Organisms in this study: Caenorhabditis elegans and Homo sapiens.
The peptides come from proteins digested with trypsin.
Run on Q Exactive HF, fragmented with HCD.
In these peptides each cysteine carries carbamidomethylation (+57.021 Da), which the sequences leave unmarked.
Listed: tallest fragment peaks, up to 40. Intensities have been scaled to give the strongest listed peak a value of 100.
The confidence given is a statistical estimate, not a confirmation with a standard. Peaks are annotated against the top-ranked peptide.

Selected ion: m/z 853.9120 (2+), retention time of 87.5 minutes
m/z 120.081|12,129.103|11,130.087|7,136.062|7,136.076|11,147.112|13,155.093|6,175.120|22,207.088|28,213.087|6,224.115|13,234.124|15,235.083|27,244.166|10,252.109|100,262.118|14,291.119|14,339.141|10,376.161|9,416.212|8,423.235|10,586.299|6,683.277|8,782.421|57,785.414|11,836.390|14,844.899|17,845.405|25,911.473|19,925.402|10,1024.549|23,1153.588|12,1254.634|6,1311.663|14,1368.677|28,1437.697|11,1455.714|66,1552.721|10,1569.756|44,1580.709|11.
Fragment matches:
y1 +R: 175.120
y3 +TF: 423.235
y4 +Y: 586.299
y6 +PV: 782.421
y7 +E: 911.473
y8 +L: 1024.549
y9 +E: 1153.588
y10 +T: 1254.634
y11 +G: 1311.663
y12 +G: 1368.677
y13 +S: 1455.714
y14 +N: 1569.756
b2 +HN: 252.109
b3 +S: 339.141
b7: 683.277
b9 +LE: 925.402
y13-H2O: 1437.697
y14-NH3: 1552.721
b2-NH3: 235.083
a2: 224.115
p-H2O++: 844.899
p-NH3++: 845.405
immonium F: 120.081
immonium Y: 136.076
Hits: {"HNSGGTELEPVYTFR": 0.99}
Modifications: none
Elemental formula: C75H111N21O25
Precursor mass error: +2.0 ppm
Residues the ladder does not order: P10-V11, T13-F14